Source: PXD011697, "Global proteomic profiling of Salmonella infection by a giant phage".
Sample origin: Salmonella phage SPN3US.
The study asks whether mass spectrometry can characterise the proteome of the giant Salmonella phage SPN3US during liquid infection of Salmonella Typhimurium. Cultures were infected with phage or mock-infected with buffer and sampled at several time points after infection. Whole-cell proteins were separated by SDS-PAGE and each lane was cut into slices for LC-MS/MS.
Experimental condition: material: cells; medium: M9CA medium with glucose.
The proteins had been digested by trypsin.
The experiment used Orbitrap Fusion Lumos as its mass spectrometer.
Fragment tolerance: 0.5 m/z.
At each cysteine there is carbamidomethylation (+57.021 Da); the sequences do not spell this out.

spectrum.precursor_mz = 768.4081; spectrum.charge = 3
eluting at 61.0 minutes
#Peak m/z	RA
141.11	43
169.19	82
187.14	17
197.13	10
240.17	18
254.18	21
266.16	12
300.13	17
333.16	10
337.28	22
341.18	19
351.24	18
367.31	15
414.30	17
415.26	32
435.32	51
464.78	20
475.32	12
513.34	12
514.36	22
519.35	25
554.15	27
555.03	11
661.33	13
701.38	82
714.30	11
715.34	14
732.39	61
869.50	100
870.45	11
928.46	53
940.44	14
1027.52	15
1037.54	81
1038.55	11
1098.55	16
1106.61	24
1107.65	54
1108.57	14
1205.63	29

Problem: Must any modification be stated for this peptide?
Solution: Nope.

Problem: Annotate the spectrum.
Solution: 187.14 = b2-H2O; 333.16 = b3; 351.24 = y6²⁺; 415.26 = b8²⁺; 435.32 = y8²⁺; 464.78 = b9²⁺; 475.32 = y4; 514.36 = b10²⁺; 519.35 = y10²⁺; 661.33 = b6; 701.38 = y6; 714.30 = b7-H2O; 715.34 = b7-NH3; 732.39 = b7; 869.50 = y8; 870.45 = y8 M+1; 928.46 = b9; 940.44 = y9; 1027.52 = b10; 1037.54 = y10; 1038.55 = y10 M+1; 1098.55 = b11; 1205.63 = y12

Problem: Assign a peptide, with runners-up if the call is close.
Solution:
#1 FGQQEAAPVVAPAPAPAPEVQTK [confident, 99%]

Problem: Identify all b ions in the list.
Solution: b3, b6, b7, b8, b9, b10 and b11.